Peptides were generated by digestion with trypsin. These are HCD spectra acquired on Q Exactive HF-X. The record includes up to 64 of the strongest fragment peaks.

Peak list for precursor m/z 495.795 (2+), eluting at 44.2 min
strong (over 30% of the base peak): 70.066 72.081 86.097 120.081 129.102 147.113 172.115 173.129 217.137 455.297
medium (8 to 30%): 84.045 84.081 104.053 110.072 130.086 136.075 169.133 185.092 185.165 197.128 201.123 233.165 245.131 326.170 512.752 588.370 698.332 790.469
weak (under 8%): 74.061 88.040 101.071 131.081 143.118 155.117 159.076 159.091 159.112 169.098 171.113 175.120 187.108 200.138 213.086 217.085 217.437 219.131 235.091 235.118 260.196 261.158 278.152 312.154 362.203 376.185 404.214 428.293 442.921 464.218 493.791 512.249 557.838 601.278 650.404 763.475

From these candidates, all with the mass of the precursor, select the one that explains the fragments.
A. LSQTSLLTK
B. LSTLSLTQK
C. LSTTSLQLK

The answer is C. Matched b and y ions by option: 3 for A, 3 for B and 5 for C.

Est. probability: 0.99
Annotated peaks:
86.10 → imm(L/I)
129.10 → y1-H2O
173.13 → a2
147.11 → y1
130.09 → y1-NH3
84.08 → imm(K-NH3)
201.12 → b2
790.47 → y7
84.05 → imm(Q-NH3)
588.37 → y5
74.06 → imm(T)
101.07 → imm(Q)
260.20 → y2